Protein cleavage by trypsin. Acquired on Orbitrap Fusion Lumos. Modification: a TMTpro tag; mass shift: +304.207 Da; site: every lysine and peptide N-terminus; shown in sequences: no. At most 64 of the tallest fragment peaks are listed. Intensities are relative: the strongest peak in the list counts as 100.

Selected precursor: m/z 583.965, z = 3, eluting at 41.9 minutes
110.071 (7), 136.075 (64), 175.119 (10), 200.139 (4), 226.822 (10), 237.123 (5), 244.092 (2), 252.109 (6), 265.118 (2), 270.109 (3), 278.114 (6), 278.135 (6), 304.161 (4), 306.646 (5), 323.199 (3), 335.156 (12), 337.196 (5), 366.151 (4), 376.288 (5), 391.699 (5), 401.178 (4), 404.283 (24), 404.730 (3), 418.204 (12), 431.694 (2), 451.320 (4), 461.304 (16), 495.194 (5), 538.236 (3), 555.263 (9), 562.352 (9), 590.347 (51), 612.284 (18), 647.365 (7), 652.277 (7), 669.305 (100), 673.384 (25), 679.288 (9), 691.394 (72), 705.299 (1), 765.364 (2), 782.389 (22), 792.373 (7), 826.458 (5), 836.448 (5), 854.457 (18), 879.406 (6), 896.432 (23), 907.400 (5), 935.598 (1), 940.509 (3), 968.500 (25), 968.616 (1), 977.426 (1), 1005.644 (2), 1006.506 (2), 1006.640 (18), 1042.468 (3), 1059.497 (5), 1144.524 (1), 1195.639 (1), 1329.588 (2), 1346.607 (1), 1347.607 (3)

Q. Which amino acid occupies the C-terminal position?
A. R, arginine.

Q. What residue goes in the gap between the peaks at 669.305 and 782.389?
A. The interval measures 113.084 and matches leucine or isoleucine (L/I), residue mass 113.084.

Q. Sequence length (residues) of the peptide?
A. Residue count: 13.

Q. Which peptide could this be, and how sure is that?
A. VGETYNIGGHNER
Assignment confidence: confident, 99%

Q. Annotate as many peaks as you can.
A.
| m/z | ion |
|---|---|
| 669.305 | y6 |
| 691.394 | b4 |
| 136.075 | Imm-Y |
| 590.347 | b3 |
| 968.500 | b6 |
| 673.384 | b4-H2O |
| 404.283 | b1 |
| 896.432 | y8 |
| 782.389 | y7 |
| 854.457 | b5 |
| 612.284 | y5 |
| 461.304 | b2 |
| 418.204 | y3 |
| 335.156 | y6 2+ |
| 175.119 | y1 |
| 562.352 | a3 |
| 555.263 | y4 |
| 652.277 | y6-NH3 |
| 110.071 | Imm-H |
| 252.109 | internal HN |
| 879.406 | y8-NH3 |
| 278.114 | internal YN |
| 278.135 | y4 2+ |
| 826.458 | a5 |
| 1059.497 | y9 |
| 376.288 | a1 |
| 836.448 | b5-H2O |
| 306.646 | y5 2+ |
| 391.699 | y7 2+ |
| 237.123 | internal TY-CO |
| 401.178 | y3-NH3 |
| 304.161 | y2 |
| 366.151 | internal GGHN |
| 940.509 | a6 |
| 538.236 | y4-NH3 |
| 1042.468 | y9-NH3 |
| 1329.588 | y12-NH3 |
| 244.092 | internal NE |
| 265.118 | internal TY |
| 765.364 | y7-NH3 |
| 1346.607 | y12 |

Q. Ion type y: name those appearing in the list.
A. y1, y2, y3, y4, y5, y6, y7, y8, y9 and y12.

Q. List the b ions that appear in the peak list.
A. b1, b2, b3, b4, b5 and b6.

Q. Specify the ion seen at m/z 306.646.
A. The ion y5 2+ accounts for m/z 306.646: the last 5 residues (GHNER), charge 2+.